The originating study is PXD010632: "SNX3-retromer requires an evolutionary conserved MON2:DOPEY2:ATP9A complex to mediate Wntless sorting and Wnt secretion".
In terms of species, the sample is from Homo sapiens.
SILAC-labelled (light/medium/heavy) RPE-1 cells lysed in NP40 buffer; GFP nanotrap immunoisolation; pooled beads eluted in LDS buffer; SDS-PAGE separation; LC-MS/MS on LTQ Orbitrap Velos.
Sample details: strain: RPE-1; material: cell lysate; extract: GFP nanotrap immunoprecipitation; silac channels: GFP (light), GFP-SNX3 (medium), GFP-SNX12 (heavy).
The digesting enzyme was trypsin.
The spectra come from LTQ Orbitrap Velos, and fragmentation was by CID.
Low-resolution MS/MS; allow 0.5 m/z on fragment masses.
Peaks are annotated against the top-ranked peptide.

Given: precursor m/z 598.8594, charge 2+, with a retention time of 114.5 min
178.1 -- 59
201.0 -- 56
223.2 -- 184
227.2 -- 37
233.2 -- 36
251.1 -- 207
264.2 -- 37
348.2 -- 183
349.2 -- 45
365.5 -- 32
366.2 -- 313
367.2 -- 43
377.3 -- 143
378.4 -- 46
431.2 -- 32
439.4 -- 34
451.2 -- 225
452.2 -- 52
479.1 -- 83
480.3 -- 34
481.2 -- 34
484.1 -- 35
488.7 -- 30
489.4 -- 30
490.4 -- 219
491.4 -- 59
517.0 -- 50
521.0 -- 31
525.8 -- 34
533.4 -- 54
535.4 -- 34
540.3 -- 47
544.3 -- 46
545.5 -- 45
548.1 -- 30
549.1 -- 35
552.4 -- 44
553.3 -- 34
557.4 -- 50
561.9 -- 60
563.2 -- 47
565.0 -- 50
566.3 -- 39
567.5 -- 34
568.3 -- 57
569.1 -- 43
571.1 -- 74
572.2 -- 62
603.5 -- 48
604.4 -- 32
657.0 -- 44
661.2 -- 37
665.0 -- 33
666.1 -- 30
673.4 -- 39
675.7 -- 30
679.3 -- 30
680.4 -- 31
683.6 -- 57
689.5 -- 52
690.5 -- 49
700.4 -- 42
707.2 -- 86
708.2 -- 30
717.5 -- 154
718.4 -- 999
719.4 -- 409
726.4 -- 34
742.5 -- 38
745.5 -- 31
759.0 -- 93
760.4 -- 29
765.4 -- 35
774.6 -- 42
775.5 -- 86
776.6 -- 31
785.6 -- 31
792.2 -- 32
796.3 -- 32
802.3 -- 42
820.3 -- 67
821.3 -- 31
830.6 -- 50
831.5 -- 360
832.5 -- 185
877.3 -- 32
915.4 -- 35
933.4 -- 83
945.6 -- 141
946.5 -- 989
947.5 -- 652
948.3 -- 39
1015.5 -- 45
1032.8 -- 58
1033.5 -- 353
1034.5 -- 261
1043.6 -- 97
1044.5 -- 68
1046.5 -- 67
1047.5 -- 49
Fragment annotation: 264.2 y2 +LK(+4.03) | 377.3 y3 +L | 490.4 y4 +I | 603.5 y5 +I | 718.4 y6 +D | 831.5 y7 +I | 946.5 y8 +D | 1033.5 y9 +S | 251.1 b2 +YS | 366.2 b3 +D | 479.1 b4 +I | 707.2 b6 +DI | 820.3 b7 +I | 933.4 b8 +L | 1046.5 b9 +L | 348.2 b3-H2O | 802.3 b7-H2O | 915.4 b8-H2O | 223.2 a2 | 451.2 a4 | 367.2 b3 isotope | 378.4 y3 isotope | 480.3 b4 isotope | 491.4 y4 isotope | 708.2 b6 isotope | 719.4 y6 isotope | 821.3 b7 isotope | 832.5 y7 isotope | 947.5 y8 isotope | 1034.5 y9 isotope | 1047.5 b9 isotope
Match: YSDIDIILLK(+4.03) 0.99
Molecular formula: C56H89[2H]4N11O17 | Precursor error: +3.4 ppm | Explained intensity: 67% | Bond coverage: 9 of 9 | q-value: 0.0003 | Species: Homo sapiens | Observed mass: 1195.704 Da | Order taken from the database: none